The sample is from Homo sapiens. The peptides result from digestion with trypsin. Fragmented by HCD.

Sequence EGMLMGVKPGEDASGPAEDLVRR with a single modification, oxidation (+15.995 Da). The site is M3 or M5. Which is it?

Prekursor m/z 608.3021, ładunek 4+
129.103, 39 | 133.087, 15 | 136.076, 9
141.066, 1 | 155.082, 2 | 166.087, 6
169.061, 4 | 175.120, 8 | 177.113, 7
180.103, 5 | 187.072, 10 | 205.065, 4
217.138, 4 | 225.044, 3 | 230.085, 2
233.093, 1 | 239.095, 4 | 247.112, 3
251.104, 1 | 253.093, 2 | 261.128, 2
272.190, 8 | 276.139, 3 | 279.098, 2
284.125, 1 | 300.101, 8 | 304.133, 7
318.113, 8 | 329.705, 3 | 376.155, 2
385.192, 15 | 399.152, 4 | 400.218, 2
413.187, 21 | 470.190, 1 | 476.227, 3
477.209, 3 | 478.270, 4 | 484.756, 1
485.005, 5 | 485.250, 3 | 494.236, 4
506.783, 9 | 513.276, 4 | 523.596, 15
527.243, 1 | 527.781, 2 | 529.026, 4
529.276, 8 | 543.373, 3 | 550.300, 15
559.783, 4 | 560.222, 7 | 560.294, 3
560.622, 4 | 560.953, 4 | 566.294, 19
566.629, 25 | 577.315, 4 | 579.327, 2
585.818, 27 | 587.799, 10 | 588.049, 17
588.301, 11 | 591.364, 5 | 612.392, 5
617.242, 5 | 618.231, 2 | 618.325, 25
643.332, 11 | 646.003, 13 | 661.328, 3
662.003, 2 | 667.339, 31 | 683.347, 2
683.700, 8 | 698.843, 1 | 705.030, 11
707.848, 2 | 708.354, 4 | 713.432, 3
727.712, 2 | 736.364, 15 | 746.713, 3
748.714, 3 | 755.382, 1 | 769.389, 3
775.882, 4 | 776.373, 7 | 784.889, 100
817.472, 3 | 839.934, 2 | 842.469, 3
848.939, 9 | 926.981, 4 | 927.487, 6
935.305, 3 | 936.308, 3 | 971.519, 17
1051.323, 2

The modification must be on M5, not on M3, to fit b3 at 318.113, y19^3 at 667.339 and y20^3 at 705.030. Assigned site M5: EGMLM[Oxidation]GVKPGEDASGPAEDLVRR.

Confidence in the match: 0.99
What each peak is: 784.89 y15^2, 667.34 y19^3, 585.82 y11^2, 618.33 y18^3, 566.63 y16^3 13C, 413.19 b4-18, 566.29 y16^3, 736.36 y14^2, 523.60 y15^3, 550.30 y10^2, 643.33 y12^2, 705.03 y20^3, 187.07 b2, 848.94 y16^2, 506.78 y9^2, 318.11 b3, 529.28 y20^4 13C, 300.10 b3-18, 272.19 y4^2, 175.12 y1, 776.37 y15-17^2, 304.13 internal M[Oxidation]GV, 560.22 b5-18, 927.49 y18^2 13C, 617.24 b6-18, 478.27 y8^2, 926.98 y18^2, 775.88 y15-18^2, 529.03 y20^4, 205.07 internal M[Oxidation]G, 399.15 internal PGED, 169.06 b2-18, 329.71 y5^2, 748.71 y21^3, 543.37 y4, 261.13 internal LM[Oxidation], 839.93 y16-18^2, 707.85 y13^2, 155.08 internal PG, 698.84 y13-18^2, 284.13 internal PGE, 470.19 internal PGEDA